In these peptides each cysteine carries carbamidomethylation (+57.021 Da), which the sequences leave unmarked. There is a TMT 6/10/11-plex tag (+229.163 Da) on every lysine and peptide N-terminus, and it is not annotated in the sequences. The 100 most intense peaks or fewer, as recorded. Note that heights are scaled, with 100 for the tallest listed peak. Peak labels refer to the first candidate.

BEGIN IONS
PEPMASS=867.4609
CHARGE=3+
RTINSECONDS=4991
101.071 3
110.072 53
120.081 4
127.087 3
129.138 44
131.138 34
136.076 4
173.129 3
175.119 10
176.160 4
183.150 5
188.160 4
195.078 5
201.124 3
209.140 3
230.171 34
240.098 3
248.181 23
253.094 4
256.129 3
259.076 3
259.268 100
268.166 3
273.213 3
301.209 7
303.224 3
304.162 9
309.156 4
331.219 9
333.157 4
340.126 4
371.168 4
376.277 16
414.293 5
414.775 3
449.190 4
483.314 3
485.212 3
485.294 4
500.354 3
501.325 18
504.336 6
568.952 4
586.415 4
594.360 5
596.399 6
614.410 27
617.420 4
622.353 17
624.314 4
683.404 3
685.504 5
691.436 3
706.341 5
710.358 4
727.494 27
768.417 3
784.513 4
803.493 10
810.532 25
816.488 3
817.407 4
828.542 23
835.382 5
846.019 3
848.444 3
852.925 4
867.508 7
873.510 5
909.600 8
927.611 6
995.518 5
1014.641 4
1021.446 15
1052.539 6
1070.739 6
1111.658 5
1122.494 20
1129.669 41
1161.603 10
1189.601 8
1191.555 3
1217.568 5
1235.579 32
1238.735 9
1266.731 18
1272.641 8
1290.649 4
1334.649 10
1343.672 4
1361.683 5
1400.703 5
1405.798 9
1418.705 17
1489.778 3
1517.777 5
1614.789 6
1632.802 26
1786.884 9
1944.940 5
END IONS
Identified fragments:
  175.12 y1
  304.16 y2
  706.34 y6
  835.38 y7
  1021.45 y9
  1122.49 y10
  1235.58 y11
  1334.65 y12
  301.21 b1
  414.29 b2
  501.33 b3
  614.41 b4
  727.49 b5
  828.54 b6
  927.61 b7
  1014.64 b8
  1129.67 b9
  1266.73 b10
  683.40 b11^2
  1217.57 y11-H2O
  483.31 b3-H2O
  596.40 b4-H2O
  810.53 b6-H2O
  909.60 b7-H2O
  1111.66 b9-H2O
  273.21 a1
  586.42 a4
  1238.74 a10
  173.13 int(LS-CO)
  201.12 int(LS)
  253.09 int(DH)
  340.13 int(SDH)
  110.07 Imm-H
  230.17 cleaved tag
  129.14 reporter
  131.14 reporter
Plausible peptides:
* ALSILTVSDHVLTGEETTAEER (prob. 99%)
Modified residues: only the fixed ones; Elemental formula: C108[13C]4H187N28[15N]O41; Cleavages seen: 17 of 21; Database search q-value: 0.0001; Protein's organism: Bacillus subtilis; Observed mass: 2599.361 Da

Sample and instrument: In terms of species, the sample is from Bacillus subtilis PY79. Sample conditions: strain: PY79; material: mature spores; extract: high pH reversed-phase peptide fraction; fraction: 5. enzyme=trypsin. Instrument for these spectra: Orbitrap Fusion.